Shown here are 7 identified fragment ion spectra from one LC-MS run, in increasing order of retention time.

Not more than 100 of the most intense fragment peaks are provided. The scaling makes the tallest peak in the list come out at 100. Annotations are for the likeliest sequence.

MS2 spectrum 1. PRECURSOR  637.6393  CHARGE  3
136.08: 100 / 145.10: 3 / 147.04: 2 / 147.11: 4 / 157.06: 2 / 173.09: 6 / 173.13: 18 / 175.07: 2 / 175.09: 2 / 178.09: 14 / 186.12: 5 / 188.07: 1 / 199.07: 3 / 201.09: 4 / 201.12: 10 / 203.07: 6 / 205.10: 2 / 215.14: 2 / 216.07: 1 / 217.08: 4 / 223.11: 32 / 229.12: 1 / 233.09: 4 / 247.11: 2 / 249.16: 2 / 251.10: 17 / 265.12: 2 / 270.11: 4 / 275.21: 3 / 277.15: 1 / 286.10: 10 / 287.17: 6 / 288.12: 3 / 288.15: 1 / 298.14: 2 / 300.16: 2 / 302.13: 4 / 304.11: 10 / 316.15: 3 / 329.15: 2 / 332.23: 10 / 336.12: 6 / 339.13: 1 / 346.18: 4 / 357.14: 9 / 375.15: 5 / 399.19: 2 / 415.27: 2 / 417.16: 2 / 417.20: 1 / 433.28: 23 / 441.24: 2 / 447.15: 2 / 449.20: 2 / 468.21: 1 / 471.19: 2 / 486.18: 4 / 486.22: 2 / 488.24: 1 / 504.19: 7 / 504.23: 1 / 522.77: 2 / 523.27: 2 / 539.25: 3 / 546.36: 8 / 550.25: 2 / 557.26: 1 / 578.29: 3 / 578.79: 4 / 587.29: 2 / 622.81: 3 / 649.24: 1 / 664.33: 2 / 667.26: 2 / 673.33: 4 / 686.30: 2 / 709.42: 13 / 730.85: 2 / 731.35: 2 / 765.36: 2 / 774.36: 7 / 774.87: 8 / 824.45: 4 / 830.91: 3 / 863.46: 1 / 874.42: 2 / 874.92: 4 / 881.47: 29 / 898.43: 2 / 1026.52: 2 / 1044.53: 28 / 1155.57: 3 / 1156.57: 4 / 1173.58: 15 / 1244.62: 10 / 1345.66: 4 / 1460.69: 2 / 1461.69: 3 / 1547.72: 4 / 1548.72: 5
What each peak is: 147.11 is y1 +K; 275.21 is y2 +K; 332.23 is y3 +G; 433.28 is y4 +T; 546.36 is y5 +I; 709.42 is y6 +Y; 824.45 is y7 +D; 881.47 is y8 +G; 441.24 is y8²⁺; 1044.53 is y9 +Y; 522.77 is y9²⁺; 1173.58 is y10 +E; 587.29 is y10²⁺; 1244.62 is y11 +A; 622.81 is y11²⁺; 1345.66 is y12 +T; 673.33 is y12²⁺; 1460.69 is y13 +D; 730.85 is y13²⁺; 1547.72 is y14 +S; 774.36 is y14²⁺; 830.91 is y15²⁺ +I; 874.42 is y16²⁺ +S; 251.10 is b2 +YS; 415.27 is y4-H2O; 863.46 is y8-H2O; 1026.52 is y9-H2O; 1155.57 is y10-H2O; 578.29 is y10-H2O²⁺; 664.33 is y12-H2O²⁺; 765.36 is y14-H2O²⁺; 233.09 is b2-H2O; 346.18 is b3-H2O; 223.11 is a2; 145.10 is internal TA-CO; 173.09 is internal TA; 173.13 is internal SI-CO; 175.07 is internal SD-CO; 186.12 is internal GK; 199.07 is internal DT-H2O; 201.09 is internal AE; 201.12 is internal SI; 203.07 is internal SD; 215.14 is internal IT; 217.08 is internal DT; 249.16 is internal YI-CO; 270.11 is internal DTA-H2O; 277.15 is internal YI; 286.10 is internal SDT-H2O; 287.17 is internal TGK; 288.12 is internal DTA; 288.15 is internal SIS; 298.14 is internal ISD-H2O; 302.13 is internal TAE; 304.11 is internal SDT; 316.15 is internal ISD; 336.12 is internal YGD; 375.15 is internal SDTA; 417.16 is internal DTAE; 417.20 is internal ISDT; 449.20 is internal GDYI; 136.08 is immonium Y; 523.27 is y9²⁺ 13C; 578.79 is y10-H2O²⁺ 13C; 731.35 is y13²⁺ 13C; 774.87 is y14²⁺ 13C; 874.92 is y16²⁺ 13C; 1156.57 is y10-H2O 13C; 1461.69 is y13 13C; 1548.72 is y14 13C
ID: YSISDTAEYGDYITGKK, probability 0.99

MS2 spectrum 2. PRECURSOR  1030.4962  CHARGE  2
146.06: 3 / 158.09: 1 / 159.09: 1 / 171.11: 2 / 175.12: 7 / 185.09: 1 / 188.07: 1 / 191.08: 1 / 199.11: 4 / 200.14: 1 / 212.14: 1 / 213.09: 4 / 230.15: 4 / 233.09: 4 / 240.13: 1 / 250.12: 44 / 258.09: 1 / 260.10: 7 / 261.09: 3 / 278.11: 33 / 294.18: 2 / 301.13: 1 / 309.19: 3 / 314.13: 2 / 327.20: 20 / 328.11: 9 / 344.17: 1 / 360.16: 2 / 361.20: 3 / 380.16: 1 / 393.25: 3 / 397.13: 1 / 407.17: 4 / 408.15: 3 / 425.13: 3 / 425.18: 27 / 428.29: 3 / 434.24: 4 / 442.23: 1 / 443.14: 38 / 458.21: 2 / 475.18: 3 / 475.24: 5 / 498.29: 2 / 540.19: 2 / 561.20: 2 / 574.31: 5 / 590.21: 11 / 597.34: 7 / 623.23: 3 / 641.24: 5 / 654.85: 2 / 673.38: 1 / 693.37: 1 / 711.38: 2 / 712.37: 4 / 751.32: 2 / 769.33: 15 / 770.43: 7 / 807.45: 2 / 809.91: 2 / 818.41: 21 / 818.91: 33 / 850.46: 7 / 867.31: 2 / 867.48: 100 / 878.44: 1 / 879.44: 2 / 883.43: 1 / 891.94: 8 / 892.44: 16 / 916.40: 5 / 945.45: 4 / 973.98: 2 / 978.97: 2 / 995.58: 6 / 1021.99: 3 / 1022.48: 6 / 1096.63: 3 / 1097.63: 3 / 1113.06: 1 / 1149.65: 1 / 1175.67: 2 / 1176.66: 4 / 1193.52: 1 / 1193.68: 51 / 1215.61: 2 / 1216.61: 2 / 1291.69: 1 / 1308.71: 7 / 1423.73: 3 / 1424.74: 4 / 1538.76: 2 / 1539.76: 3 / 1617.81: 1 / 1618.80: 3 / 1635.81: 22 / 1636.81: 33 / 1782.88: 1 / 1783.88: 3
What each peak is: 175.12 is y1 +R; 361.20 is y2 +W; 475.24 is y3 +N; 574.31 is y4 +V; 673.38 is y5 +V; 770.43 is y6 +P; 867.48 is y7 +P; 995.58 is y8 +K; 498.29 is y8²⁺; 1096.63 is y9 +T; 1193.68 is y10 +P; 597.34 is y10²⁺; 1308.71 is y11 +D; 654.85 is y11²⁺; 1423.73 is y12 +D; 712.37 is y12²⁺; 1538.76 is y13 +D; 1635.81 is y14 +P; 818.41 is y14²⁺; 1782.88 is y15 +F; 891.94 is y15²⁺; 278.11 is b2 +NY; 425.18 is b3 +F; 867.31 is b7; 158.09 is y1-NH3; 344.17 is y2-NH3; 458.21 is y3-NH3; 850.46 is y7-NH3; 1175.67 is y10-H2O; 1176.66 is y10-NH3; 1291.69 is y11-NH3; 1617.81 is y14-H2O; 883.43 is y15-NH3²⁺; 260.10 is b2-H2O; 261.09 is b2-NH3; 407.17 is b3-H2O; 408.15 is b3-NH3; 250.12 is a2; 1021.99 is prec-NH3²⁺; 171.11 is internal PT-CO; 185.09 is internal PD-CO; 199.11 is internal PT; 212.14 is internal TK-H2O; 213.09 is internal PD; 230.15 is internal TK; 294.18 is internal PPV; 301.13 is internal NW; 309.19 is internal PTK-H2O; 314.13 is internal DPT; 327.20 is internal PTK; 328.11 is internal PDD; 360.16 is internal FPD; 393.25 is internal PPVV; 442.23 is internal DPTK; 443.14 is internal PDDD; 475.18 is internal FPDD; 540.19 is internal PDDDP; 641.24 is internal PDDDPT; 693.37 is internal PPVVNW; 159.09 is immonium W; 818.91 is y14²⁺ 13C; 892.44 is y15²⁺ 13C; 1022.48 is prec-NH3²⁺ 13C; 1097.63 is y9 13C; 1424.74 is y12 13C; 1539.76 is y13 13C; 1636.81 is y14 13C; 1783.88 is y15 13C
ID: NYFPDDDPTKPPVVNWR, probability 0.99

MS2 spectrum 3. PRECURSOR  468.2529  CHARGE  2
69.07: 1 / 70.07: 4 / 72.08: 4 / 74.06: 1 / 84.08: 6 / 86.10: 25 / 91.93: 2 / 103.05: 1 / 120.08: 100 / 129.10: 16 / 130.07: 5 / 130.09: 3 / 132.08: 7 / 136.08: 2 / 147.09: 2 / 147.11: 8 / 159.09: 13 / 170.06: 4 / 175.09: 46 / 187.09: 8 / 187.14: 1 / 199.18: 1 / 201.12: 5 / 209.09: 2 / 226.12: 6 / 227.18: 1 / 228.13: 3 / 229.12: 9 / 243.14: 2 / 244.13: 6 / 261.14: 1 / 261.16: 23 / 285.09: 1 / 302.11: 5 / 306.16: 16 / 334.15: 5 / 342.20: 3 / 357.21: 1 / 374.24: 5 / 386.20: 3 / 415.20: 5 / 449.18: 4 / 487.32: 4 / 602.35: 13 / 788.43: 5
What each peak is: 147.11 is y1 +K; 261.16 is y2 +N; 374.24 is y3 +I; 487.32 is y4 +L; 602.35 is y5 +D; 788.43 is y6 +W; 334.15 is b2 +FW; 449.18 is b3 +D; 129.10 is y1-H2O; 130.09 is y1-NH3; 243.14 is y2-H2O; 244.13 is y2-NH3; 357.21 is y3-NH3; 386.20 is y6-NH3²⁺; 306.16 is a2; 199.18 is internal LI-CO; 201.12 is internal DL-CO; 227.18 is internal LI; 228.13 is internal IN; 229.12 is internal DL; 302.11 is internal WD; 342.20 is internal DLI; 415.20 is internal WDL; 84.08 is immonium K-NH3; 86.10 is immonium L/I; 120.08 is immonium F; 159.09 is immonium W
ID: FWDLINK, probability 0.99

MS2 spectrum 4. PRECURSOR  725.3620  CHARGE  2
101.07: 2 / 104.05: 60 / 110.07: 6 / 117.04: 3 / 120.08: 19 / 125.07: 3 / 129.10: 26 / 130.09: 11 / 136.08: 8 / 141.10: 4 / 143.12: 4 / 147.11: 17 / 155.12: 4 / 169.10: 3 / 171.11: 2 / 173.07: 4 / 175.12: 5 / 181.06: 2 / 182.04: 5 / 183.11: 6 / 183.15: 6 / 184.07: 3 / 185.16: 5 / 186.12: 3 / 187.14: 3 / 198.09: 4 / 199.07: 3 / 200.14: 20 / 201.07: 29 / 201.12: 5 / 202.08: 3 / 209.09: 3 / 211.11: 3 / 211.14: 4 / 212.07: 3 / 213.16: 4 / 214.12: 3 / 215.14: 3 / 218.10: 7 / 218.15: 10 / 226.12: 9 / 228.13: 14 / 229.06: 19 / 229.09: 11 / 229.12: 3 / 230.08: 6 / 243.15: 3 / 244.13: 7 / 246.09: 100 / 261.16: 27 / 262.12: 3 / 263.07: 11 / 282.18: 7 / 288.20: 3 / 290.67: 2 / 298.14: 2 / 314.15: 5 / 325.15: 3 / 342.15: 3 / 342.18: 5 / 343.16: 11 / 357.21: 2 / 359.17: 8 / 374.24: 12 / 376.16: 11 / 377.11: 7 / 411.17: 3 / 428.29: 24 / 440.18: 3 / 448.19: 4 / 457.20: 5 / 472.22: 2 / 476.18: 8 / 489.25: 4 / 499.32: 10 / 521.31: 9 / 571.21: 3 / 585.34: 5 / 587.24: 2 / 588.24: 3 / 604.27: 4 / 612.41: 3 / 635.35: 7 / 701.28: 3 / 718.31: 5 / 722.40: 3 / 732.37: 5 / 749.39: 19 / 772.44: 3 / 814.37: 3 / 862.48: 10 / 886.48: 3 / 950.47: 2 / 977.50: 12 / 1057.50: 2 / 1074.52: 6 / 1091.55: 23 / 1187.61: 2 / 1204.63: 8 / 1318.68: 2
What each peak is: 147.11 is y1 +K; 261.16 is y2 +N; 374.24 is y3 +L; 521.31 is y4 +F; 635.35 is y5 +N; 749.39 is y6 +N; 862.48 is y7 +I; 977.50 is y8 +D; 1091.55 is y9 +N; 1204.63 is y10 +I; 1318.68 is y11 +N; 246.09 is b2 +MN; 359.17 is b3 +I; 588.24 is b5 +ND; 129.10 is y1-H2O; 130.09 is y1-NH3; 243.15 is y2-H2O; 244.13 is y2-NH3; 357.21 is y3-NH3; 732.37 is y6-NH3; 1074.52 is y9-NH3; 1187.61 is y10-NH3; 229.06 is b2-NH3; 342.15 is b3-NH3; 571.21 is b5-NH3; 218.10 is a2; 200.14 is internal NI-CO; 201.12 is internal DI-CO; 202.08 is internal ND-CO; 228.13 is internal NI; 229.09 is internal NN; 229.12 is internal DI; 230.08 is internal ND; 262.12 is internal NF; 342.18 is internal NIN; 343.16 is internal IND; 376.16 is internal NNF; 457.20 is internal NIND; 489.25 is internal INNF; 104.05 is immonium M; 120.08 is immonium F
ID: MNINDINNFLNK, probability 0.99

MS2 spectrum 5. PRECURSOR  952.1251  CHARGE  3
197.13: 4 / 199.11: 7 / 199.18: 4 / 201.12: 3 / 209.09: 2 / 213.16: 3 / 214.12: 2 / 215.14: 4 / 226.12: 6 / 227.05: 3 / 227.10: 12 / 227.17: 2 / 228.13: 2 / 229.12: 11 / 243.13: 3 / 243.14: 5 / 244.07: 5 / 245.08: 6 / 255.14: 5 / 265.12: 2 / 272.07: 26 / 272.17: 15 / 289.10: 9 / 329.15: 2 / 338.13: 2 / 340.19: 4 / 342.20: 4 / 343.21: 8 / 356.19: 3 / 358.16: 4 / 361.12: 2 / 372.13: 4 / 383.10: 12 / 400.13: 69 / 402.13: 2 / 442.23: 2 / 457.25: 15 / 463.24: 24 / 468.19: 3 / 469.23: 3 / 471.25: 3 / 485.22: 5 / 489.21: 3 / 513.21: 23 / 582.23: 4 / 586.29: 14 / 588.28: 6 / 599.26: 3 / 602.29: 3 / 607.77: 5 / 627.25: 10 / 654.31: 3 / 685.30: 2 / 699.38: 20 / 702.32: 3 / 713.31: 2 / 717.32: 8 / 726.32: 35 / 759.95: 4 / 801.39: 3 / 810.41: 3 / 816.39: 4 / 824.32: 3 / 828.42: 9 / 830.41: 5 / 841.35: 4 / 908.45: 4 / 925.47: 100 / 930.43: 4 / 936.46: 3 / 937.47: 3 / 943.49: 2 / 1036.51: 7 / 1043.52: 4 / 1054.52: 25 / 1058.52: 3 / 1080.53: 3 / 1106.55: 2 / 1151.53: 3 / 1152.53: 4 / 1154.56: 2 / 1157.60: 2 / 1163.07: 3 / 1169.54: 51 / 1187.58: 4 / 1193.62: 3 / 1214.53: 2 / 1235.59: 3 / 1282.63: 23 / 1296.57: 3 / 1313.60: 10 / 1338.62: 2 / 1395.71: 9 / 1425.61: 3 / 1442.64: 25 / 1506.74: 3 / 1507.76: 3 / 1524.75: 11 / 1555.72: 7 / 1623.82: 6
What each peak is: 272.17 is y2 +PR; 343.21 is y3 +A; 457.25 is y4 +N; 586.29 is y5 +E; 699.38 is y6 +L; 828.42 is y7 +E; 925.47 is y8 +P; 463.24 is y8²⁺; 1054.52 is y9 +E; 1169.54 is y10 +D; 1282.63 is y11 +I; 1395.71 is y12 +I; 1524.75 is y13 +E; 1623.82 is y14 +V; 1163.07 is y20²⁺; 289.10 is b2 +C(cam)Q; 255.14 is y2-NH3; 810.41 is y7-H2O; 908.45 is y8-NH3; 1036.51 is y9-H2O; 1151.53 is y10-H2O; 1152.53 is y10-NH3; 1506.74 is y13-H2O; 1154.56 is y20-NH3²⁺; 272.07 is b2-NH3; 400.13 is b3-NH3; 513.21 is b4-NH3; 627.25 is b5-NH3; 726.32 is b6-NH3; 841.35 is b7-NH3; 1214.53 is b10-NH3; 607.77 is b10-NH3²⁺; 1313.60 is b11-NH3; 1442.64 is b12-NH3; 1555.72 is b13-NH3; 199.11 is internal EP-CO; 199.18 is internal II-CO; 201.12 is internal VE-CO; 209.09 is internal EP-H2O; 214.12 is internal NV; 215.14 is internal EI-CO; 227.10 is internal EP; 227.17 is internal II; 228.13 is internal LN; 229.12 is internal VE; 243.13 is internal EI; 243.14 is internal NK; 245.08 is internal DE; 329.15 is internal NVD; 340.19 is internal PEL; 342.20 is internal VEI; 356.19 is internal QLN; 358.16 is internal IDE; 361.12 is internal DMN; 442.23 is internal LNVD; 469.23 is internal EPEL; 489.21 is internal DMNK; 654.31 is internal PELENA; 1507.76 is y13-H2O 13C
ID: C(cam)QQLNVDMNKVEIIDEPELENAPR, probability 0.98

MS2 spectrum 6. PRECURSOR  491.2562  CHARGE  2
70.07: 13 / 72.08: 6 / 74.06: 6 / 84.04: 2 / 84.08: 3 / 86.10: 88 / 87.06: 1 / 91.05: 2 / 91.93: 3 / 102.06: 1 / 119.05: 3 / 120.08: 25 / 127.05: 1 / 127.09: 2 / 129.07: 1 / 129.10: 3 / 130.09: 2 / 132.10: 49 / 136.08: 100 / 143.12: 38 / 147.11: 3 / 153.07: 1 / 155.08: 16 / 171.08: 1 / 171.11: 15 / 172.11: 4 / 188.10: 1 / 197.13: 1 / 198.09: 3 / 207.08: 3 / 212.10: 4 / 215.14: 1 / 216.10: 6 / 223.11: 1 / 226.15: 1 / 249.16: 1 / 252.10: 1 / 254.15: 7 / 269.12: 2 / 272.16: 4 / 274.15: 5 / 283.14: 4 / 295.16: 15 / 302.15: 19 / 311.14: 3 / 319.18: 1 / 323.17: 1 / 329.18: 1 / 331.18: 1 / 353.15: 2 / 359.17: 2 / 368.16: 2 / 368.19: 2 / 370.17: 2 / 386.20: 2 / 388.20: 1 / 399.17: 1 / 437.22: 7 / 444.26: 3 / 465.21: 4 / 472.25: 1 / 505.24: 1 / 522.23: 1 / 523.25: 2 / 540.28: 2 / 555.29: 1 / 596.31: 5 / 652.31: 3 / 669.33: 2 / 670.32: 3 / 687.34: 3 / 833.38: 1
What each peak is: 132.10 is y1 +L; 295.16 is y2 +Y; 596.31 is y5 +PGF; 171.11 is b2 +GL; 272.16 is b3 +T; 386.20 is b4 +N; 540.28 is b6 +PG; 687.34 is b7 +F; 254.15 is b3-H2O; 368.19 is b4-H2O; 523.25 is b6-NH3; 669.33 is b7-H2O; 670.32 is b7-NH3; 833.38 is b8-NH3; 143.12 is a2; 127.09 is internal PG-CO; 155.08 is internal PG; 188.10 is internal TN-CO; 197.13 is internal LT-H2O; 198.09 is internal TN-H2O; 212.10 is internal NP; 215.14 is internal LT; 216.10 is internal TN; 269.12 is internal NPG; 283.14 is internal FY-CO; 302.15 is internal PGF; 311.14 is internal FY; 329.18 is internal LTN; 368.16 is internal GFY; 370.17 is internal TNPG; 465.21 is internal PGFY; 70.07 is immonium P; 74.06 is immonium T; 86.10 is immonium L/I; 87.06 is immonium N; 120.08 is immonium F; 136.08 is immonium Y
ID: GLTNPGFYL, probability 0.99

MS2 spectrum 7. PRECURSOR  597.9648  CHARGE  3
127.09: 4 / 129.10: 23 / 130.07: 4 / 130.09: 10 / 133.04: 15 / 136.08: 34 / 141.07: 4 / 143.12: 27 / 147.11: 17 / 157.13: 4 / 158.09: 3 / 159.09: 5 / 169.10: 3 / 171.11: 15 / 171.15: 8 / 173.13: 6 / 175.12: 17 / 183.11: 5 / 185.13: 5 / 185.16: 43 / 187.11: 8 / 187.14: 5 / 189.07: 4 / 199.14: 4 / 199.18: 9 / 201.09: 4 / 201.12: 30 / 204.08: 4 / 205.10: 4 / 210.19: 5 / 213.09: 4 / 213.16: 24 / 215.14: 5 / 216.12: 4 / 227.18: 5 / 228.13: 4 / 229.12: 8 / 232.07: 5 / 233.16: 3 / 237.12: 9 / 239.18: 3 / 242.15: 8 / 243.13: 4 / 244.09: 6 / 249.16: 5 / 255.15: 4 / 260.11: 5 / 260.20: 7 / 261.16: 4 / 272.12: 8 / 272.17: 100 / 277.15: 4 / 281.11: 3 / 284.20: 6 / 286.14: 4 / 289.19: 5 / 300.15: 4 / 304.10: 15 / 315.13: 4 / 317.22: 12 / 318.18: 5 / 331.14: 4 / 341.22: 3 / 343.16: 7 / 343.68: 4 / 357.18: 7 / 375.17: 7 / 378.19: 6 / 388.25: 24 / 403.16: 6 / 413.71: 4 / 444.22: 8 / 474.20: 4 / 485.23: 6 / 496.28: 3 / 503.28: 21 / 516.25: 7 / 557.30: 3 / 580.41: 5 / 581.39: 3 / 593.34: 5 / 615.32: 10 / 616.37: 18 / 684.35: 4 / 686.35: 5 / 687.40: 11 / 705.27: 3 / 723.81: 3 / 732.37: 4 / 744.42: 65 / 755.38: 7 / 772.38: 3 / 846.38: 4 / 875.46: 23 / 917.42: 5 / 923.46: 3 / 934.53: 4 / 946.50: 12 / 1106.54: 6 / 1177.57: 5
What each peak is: 147.11 is y1 +K; 260.20 is y2 +L; 317.22 is y3 +G; 388.25 is y4 +A; 503.28 is y5 +D; 616.37 is y6 +I; 687.40 is y7 +A; 744.42 is y8 +G; 875.46 is y9 +M; 946.50 is y10 +A; 1106.54 is y11 +C(cam); 1177.57 is y12 +A; 213.16 is b2 +IV; 516.25 is b5 +MGD; 615.32 is b6 +V; 686.35 is b7 +A; 846.38 is b8 +C(cam); 917.42 is b9 +A; 129.10 is y1-H2O; 130.09 is y1-NH3; 185.16 is a2; 242.15 is internal GAI; 244.09 is internal DAG; 260.11 is internal AMG; 272.12 is internal GDV; 286.14 is internal DVA; 300.15 is internal AID; 304.10 is internal MGD; 331.14 is internal VAC(cam); 343.16 is internal GDVA; 357.18 is internal GAID; 403.16 is internal VMGD; 133.04 is immonium C(cam)
ID: IVMGDVAC(cam)AMGAIDAGLK, probability 0.99

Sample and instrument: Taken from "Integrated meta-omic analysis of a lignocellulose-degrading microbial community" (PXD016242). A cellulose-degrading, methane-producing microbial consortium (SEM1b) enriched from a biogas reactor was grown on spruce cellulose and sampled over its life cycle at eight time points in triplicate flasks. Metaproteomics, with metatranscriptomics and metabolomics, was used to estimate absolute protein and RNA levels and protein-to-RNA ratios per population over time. The sample: organism: SEM1b microbial consortium (Ruminiclostridium thermocellum, Coprothermobacter proteolyticus, Methanothermobacter thermautotrophicus and others); material: cells from culture; medium: spruce cellulose medium; time: 13 h. The protein sample was treated with trypsin for digestion. Instrument used: Q Exactive. Fragmentation used: HCD.